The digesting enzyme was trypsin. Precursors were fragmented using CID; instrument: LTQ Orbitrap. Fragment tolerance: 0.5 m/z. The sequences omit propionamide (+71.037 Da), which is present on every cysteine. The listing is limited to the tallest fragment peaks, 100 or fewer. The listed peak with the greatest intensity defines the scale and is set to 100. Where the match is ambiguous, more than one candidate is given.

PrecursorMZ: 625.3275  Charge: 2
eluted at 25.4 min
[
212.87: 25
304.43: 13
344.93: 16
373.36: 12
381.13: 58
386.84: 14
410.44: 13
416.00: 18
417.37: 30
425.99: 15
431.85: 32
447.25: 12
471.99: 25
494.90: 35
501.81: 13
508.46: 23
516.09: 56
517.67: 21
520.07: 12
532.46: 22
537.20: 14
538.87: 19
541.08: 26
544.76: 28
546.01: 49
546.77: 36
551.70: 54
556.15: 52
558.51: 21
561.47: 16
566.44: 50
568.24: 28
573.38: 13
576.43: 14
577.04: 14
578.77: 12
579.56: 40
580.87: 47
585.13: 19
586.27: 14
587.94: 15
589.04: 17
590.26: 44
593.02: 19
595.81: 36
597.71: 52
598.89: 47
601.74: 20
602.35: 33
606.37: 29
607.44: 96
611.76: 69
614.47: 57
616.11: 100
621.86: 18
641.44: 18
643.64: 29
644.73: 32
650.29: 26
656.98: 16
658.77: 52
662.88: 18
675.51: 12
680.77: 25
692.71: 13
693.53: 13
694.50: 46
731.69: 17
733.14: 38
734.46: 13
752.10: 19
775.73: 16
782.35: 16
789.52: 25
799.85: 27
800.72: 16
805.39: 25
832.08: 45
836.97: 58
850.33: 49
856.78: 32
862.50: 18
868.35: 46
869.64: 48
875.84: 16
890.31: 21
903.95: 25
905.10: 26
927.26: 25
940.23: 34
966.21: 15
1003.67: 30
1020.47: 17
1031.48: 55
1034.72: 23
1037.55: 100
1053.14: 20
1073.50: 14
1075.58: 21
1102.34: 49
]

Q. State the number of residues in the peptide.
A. 12 residues.

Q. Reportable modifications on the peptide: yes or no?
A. No, nothing to report.

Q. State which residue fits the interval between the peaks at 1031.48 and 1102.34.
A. Observed difference: 70.86. Matching residue: alanine (A). Residue mass: 71.04.

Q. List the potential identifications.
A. IVAEYQGAKAAE 98%

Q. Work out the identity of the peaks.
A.
  212.87 b2
  546.01 y6
  616.11 p-H2O²⁺
  832.08 b8
  836.97 y8
  966.21 y9
  1031.48 b10
  1037.55 y10
  1102.34 b11

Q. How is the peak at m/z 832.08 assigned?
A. At m/z 832.08: b8, corresponding to the first 8 residues (IVAEYQGA), charge 1+.

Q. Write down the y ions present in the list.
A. y6, y8, y9 and y10.